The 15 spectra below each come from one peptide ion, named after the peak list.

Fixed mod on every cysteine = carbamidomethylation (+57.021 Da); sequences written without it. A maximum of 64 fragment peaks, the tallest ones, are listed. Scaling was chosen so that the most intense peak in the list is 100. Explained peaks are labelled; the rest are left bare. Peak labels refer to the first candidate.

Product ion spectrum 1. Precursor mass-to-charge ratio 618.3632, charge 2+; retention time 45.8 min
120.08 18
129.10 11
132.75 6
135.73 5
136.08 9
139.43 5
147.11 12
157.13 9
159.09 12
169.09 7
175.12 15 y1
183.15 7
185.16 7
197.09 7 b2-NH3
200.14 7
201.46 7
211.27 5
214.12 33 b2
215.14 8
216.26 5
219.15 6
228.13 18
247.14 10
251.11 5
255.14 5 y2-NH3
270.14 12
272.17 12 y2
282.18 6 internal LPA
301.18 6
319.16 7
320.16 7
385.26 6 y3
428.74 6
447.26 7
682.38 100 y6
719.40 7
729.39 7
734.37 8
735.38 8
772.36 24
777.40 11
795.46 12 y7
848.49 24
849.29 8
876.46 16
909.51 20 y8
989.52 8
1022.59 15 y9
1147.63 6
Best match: VNLNLPAEIPR - 0.90
Calculated monoisotopic mass: 1234.7034 Da | Intensity explained: 40% | Source protein: X-linked retinitis pigmentosa GTPase regulator homolog (glo-4, Q5DX34) | Species: Caenorhabditis elegans

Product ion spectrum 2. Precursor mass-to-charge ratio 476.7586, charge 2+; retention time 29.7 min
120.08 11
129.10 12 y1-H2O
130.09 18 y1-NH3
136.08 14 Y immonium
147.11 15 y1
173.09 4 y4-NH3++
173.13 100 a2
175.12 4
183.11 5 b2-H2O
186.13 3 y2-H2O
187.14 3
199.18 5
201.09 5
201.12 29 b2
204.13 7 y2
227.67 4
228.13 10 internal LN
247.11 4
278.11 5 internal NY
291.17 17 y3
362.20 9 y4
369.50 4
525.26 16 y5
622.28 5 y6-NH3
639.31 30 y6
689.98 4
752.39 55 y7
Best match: SLLNYASGK - 0.99
Calculated monoisotopic mass: 951.5025 Da | Intensity explained: 89% | Source protein: Histone deacetylase 4 (hda-4, O17323) | Species: Caenorhabditis elegans

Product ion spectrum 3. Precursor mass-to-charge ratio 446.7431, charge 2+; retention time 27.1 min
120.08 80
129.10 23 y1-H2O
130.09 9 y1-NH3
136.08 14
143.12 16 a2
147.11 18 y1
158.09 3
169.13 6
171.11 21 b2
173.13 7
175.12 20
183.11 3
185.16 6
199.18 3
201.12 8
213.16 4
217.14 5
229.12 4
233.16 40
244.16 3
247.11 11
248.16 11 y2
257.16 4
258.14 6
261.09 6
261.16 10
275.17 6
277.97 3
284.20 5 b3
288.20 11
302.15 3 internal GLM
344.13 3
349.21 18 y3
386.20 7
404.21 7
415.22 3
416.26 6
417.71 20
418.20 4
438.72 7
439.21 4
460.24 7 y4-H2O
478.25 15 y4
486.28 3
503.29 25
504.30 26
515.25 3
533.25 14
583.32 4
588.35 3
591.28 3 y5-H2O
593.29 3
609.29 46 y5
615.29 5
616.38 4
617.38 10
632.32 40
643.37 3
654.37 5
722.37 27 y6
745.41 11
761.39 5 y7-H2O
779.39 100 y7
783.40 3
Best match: LGLMETTK - 0.99
Calculated monoisotopic mass: 891.4736 Da | Intensity explained: 40% | Source protein: Probable glycerol-3-phosphate dehydrogenase 2 (gpdh-2, P34517) | Species: Caenorhabditis elegans

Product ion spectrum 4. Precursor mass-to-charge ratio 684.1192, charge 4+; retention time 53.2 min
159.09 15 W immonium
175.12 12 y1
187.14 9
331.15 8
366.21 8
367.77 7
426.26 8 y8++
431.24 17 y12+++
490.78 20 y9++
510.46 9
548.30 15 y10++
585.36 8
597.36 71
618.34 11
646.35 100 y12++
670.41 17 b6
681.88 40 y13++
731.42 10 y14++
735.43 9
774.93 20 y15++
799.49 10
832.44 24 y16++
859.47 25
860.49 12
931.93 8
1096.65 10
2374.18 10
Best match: DKTILVWDVDSVAPVDEGPIGRPVR - 0.90
Calculated monoisotopic mass: 2732.4497 Da | Intensity explained: 58% | Source protein: Small ribosomal subunit protein RACK1 (rack-1, Q21215) | Species: Caenorhabditis elegans

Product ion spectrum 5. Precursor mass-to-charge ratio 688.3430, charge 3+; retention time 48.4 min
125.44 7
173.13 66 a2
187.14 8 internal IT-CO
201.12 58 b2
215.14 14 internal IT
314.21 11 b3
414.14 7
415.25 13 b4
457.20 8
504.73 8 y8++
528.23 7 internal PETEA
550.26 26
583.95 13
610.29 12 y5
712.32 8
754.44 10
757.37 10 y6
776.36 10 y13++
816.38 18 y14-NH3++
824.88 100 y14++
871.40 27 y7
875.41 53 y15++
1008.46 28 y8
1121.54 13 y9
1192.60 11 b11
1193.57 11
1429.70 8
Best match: SLITPETEALHNFSSFNR - 0.99
Calculated monoisotopic mass: 2062.0120 Da | Intensity explained: 83% | Source protein: Deoxyribonuclease TATDN1 (crn-2, G5EG18) | Species: Caenorhabditis elegans

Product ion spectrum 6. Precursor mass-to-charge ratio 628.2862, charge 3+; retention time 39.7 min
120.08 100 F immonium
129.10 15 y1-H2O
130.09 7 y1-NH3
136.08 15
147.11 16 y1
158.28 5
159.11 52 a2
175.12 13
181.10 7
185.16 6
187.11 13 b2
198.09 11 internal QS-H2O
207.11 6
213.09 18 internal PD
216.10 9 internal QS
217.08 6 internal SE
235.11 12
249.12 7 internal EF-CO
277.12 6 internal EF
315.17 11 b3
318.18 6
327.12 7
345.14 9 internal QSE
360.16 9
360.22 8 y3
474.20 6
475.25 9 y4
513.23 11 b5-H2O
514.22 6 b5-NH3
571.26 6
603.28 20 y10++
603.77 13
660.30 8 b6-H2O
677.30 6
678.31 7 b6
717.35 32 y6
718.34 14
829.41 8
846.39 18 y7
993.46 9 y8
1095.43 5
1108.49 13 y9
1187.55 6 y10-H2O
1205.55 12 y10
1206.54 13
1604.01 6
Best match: SVQSEFPDFENQDNVK - 0.99
Calculated monoisotopic mass: 1881.8381 Da | Intensity explained: 73% | Source protein: BTB domain-containing protein (CELE_F15B10.3, O44167) | Species: Caenorhabditis elegans

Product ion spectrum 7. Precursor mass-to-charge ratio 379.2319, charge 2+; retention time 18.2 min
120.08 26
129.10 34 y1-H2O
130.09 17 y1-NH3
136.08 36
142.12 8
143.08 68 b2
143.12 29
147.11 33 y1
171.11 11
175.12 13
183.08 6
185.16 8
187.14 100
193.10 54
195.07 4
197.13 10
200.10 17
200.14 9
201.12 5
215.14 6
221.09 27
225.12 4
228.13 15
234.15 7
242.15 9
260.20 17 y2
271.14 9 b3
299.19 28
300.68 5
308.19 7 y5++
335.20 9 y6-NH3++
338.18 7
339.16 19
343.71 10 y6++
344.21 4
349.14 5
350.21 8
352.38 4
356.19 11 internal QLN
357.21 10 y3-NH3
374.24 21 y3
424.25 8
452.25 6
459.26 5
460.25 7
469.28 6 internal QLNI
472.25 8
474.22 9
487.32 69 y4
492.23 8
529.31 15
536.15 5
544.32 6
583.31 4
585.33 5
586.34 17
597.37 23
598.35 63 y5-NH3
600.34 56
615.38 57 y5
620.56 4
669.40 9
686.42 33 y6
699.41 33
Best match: AAQLNIK - 0.99
Calculated monoisotopic mass: 756.4494 Da | Intensity explained: 40% | Source protein: 60S ribosomal protein L32 (rpl-32, Q22716) | Species: Caenorhabditis elegans

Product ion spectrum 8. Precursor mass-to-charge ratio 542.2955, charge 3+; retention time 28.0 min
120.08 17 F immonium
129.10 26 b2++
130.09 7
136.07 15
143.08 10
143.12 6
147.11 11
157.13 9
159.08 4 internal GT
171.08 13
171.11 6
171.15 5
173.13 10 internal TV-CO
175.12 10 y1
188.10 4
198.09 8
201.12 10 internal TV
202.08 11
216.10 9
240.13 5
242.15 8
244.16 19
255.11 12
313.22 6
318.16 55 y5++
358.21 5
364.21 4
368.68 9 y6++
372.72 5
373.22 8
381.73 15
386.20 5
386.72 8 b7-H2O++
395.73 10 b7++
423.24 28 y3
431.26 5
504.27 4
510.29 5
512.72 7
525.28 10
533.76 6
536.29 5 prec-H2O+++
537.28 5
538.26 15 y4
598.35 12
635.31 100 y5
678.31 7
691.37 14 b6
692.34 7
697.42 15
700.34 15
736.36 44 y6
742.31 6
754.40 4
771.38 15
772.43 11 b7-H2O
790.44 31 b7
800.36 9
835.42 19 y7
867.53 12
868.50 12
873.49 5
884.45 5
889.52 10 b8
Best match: KKFEGTVVTPDTFR - 0.99
Calculated monoisotopic mass: 1623.8621 Da | Intensity explained: 54% | Source protein: RWD domain-containing protein (CELE_T26E3.4, O18131) | Species: Caenorhabditis elegans

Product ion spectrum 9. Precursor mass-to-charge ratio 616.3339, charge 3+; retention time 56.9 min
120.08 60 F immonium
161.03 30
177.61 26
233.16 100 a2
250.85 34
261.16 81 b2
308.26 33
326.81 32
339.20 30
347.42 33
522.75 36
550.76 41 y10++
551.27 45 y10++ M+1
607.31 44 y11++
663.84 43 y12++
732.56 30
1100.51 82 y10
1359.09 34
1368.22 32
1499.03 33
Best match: FIFLLLGPTGHGQQYR - 0.90
Calculated monoisotopic mass: 1845.9890 Da | Intensity explained: 56%

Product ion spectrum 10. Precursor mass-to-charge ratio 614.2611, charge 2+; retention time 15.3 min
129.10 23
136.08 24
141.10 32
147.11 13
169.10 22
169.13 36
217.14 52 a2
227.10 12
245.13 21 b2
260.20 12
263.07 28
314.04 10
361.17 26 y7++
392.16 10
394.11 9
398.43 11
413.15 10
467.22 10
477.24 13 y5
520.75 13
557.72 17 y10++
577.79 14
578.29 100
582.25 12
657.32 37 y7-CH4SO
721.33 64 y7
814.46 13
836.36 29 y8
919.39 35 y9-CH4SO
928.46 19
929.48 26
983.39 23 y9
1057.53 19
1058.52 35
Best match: LMM(+15.99)DPM(+15.99)SGASR - 0.99
Calculated monoisotopic mass: 1226.5094 Da | Intensity explained: 38% | Source protein: RRM domain-containing protein (hrpr-1, Q9NLD1) | Species: Caenorhabditis elegans

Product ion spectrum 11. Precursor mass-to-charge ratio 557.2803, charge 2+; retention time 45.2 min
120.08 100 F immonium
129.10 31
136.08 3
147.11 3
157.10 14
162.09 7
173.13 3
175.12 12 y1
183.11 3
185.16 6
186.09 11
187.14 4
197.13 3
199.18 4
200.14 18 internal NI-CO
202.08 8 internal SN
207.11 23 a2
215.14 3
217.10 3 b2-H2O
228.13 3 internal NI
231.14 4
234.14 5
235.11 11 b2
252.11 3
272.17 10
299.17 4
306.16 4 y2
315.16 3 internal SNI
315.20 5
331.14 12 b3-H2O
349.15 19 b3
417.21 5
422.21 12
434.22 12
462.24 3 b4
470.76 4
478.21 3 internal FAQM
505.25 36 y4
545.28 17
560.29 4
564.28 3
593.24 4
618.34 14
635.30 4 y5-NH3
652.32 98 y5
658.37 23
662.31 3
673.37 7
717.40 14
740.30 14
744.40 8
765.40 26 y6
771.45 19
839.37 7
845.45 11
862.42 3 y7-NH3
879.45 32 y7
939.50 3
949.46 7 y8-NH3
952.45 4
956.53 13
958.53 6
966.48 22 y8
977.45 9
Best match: FSNIFAQMR - 0.99
Calculated monoisotopic mass: 1112.5437 Da | Intensity explained: 57% | Source protein: DNA replication licensing factor MCM2 (mcm-2, Q9XXI9) | Species: Caenorhabditis elegans

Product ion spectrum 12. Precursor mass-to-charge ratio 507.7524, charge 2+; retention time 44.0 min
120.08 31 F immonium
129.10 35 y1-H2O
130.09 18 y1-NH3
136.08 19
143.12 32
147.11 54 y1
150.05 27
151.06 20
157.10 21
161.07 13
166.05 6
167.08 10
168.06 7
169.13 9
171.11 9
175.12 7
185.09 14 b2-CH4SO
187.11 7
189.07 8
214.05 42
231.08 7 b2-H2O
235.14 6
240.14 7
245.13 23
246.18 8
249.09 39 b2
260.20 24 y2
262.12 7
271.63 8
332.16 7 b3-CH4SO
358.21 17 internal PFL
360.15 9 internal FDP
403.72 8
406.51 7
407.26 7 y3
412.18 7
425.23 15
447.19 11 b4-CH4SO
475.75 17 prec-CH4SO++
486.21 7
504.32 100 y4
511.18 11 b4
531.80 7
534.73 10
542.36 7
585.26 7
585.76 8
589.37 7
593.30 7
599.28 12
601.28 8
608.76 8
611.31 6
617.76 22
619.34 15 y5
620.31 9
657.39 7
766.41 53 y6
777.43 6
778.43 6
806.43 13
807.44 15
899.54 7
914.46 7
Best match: TM(+15.99)FDPFLK - 0.99
Calculated monoisotopic mass: 1013.4892 Da | Intensity explained: 47% | Source protein: AP-3 complex subunit beta (apb-3, O45718) | Species: Caenorhabditis elegans

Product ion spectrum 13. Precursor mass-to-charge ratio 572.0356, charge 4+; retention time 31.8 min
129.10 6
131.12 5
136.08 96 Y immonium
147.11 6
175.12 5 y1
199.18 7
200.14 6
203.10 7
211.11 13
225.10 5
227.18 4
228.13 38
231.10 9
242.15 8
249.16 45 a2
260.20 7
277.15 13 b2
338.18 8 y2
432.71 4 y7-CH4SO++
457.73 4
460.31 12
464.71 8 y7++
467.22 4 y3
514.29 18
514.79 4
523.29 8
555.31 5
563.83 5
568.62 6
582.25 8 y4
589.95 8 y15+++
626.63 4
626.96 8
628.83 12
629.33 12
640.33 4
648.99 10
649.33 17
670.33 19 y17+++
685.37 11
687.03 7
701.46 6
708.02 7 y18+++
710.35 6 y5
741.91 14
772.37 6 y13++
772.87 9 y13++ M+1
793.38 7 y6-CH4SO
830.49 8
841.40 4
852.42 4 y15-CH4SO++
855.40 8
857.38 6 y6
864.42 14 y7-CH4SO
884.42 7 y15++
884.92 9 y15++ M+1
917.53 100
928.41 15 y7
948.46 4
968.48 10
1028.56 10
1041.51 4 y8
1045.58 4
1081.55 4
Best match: YLLQSHSTSNLIAM(+15.99)KDEYR - 0.99
Calculated monoisotopic mass: 2284.1158 Da | Intensity explained: 42% | Source protein: CAP-G condensin subunit (capg-2, Q20818) | Species: Caenorhabditis elegans

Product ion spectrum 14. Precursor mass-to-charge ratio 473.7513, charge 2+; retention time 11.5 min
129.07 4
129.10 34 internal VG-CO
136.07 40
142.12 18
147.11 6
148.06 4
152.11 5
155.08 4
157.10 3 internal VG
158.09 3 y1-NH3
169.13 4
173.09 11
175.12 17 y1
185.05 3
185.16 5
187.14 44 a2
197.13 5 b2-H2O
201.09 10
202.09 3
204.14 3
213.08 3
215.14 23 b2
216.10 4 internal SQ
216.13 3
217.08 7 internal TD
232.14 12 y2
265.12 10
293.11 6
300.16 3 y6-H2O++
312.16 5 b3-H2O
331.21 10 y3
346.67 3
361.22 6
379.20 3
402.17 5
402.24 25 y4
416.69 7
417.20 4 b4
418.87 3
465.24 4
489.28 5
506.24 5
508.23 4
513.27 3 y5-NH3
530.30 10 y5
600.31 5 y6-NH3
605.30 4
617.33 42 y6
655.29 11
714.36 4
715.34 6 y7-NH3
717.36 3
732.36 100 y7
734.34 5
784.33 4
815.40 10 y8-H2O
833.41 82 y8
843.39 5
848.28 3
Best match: ITDSQAVGR - 0.99
Calculated monoisotopic mass: 945.4880 Da | Intensity explained: 67% | Source protein: Syntaxin-binding protein 1 (uncp-18, O44412) | Species: Caenorhabditis elegans

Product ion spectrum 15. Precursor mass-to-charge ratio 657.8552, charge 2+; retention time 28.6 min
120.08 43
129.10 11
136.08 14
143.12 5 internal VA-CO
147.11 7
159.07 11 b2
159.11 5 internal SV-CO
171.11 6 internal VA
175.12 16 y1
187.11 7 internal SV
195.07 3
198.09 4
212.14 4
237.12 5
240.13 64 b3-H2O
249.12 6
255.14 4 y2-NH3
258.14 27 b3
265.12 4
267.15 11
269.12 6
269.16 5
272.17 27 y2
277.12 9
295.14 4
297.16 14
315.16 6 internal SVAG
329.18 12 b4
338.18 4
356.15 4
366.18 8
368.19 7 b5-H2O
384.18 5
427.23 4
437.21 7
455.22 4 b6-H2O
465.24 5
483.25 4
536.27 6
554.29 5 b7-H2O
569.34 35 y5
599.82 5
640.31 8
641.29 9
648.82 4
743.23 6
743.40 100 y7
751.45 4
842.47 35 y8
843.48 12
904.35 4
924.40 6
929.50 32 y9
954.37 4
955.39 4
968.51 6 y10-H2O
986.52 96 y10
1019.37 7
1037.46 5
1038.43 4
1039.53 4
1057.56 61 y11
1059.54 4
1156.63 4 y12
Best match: ASVAGSVSSPSIPR - 0.99
Calculated monoisotopic mass: 1313.6939 Da | Intensity explained: 67%

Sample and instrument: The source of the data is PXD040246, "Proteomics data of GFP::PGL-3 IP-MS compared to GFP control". The sample was obtained from Caenorhabditis elegans. Recorded for this sample: material: embryos; treatment: heat stress (26 °C); extract: GFP-Trap immunoprecipitation. Protease for the digest: trypsin. The fragmentation method was HCD, and the measurements were made on Orbitrap Exploris 480.